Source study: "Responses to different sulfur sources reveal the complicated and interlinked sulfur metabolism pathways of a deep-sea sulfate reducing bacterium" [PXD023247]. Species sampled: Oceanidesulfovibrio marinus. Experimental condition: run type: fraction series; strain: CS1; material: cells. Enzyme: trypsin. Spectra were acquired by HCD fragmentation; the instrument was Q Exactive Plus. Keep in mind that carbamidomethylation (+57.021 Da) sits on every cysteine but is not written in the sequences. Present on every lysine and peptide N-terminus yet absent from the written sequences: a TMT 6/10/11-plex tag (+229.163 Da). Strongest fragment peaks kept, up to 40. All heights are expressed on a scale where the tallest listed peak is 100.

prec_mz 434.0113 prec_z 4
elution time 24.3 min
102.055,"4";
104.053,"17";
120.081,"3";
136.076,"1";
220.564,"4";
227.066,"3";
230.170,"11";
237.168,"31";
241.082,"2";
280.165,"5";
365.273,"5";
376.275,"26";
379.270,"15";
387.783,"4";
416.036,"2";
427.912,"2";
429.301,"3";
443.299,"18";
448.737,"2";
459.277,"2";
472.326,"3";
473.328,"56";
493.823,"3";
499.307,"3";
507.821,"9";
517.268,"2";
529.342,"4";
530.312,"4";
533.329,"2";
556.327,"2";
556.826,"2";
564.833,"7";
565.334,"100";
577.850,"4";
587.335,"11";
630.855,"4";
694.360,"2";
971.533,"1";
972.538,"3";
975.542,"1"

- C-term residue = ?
  It is lysine (K).

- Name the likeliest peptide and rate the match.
  KGLQEDMPK
Probability: 99%

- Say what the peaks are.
  565.33,b6^2
473.33,y2
237.17,y2^2
376.28,y1
443.30,b4^2
104.05,imm. M
379.27,b3^2
230.17,cleaved tag
507.82,b5^2
102.06,imm. E
630.86,b7^2
499.31,b5-NH3^2
556.83,b6-NH3^2
556.33,b6-H2O^2

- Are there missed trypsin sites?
  1 altogether: after K1.

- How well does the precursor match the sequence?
  From the calculated m/z, 434.0113, an error of 0.0 ppm follows.